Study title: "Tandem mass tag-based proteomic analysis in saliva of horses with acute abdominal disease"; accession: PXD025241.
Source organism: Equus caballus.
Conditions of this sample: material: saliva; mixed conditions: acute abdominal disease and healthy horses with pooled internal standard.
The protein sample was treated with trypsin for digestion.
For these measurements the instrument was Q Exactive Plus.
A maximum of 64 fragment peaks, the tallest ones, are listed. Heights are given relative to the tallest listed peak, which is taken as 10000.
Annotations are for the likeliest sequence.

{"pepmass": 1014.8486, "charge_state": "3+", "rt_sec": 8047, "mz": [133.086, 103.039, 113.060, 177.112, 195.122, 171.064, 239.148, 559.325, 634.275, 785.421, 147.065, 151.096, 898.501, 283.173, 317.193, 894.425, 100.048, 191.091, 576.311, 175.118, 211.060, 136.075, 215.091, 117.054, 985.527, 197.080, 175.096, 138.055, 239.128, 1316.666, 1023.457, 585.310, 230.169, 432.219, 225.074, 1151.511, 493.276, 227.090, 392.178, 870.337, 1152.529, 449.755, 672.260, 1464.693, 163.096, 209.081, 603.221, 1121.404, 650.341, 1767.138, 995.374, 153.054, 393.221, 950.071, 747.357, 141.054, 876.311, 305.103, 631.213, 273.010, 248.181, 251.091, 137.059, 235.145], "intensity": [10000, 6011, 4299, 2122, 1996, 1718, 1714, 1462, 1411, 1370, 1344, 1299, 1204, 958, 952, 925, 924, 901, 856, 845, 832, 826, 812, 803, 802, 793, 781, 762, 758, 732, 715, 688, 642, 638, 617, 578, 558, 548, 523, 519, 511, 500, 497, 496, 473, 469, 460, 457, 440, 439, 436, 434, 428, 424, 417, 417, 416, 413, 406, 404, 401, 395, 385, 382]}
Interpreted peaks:
175.118 y_1
317.193 y_3
432.219 y_4
634.275 y_6
747.357 y_7
894.425 y_8
1023.457 y_9
1151.511 y_10
1464.693 y_13
559.325 b_3
785.421 b_5
898.501 b_6
985.527 b_7
1316.666 b_10
392.178 internal EYV
136.075 Imm-Y
230.169 whole tag
Peptide call: (+229.16)-TLDPELSTTEYVEALQEFISDDAAR [0.90]
Mods: a TMT 6/10/11-plex tag on the N-terminus | Theoretical neutral mass: 3041.4920 Da | Mass error: +10.5 ppm | Explained intensity: 22% | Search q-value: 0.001 | Species: Equus caballus | Observed mass: 3041.524 Da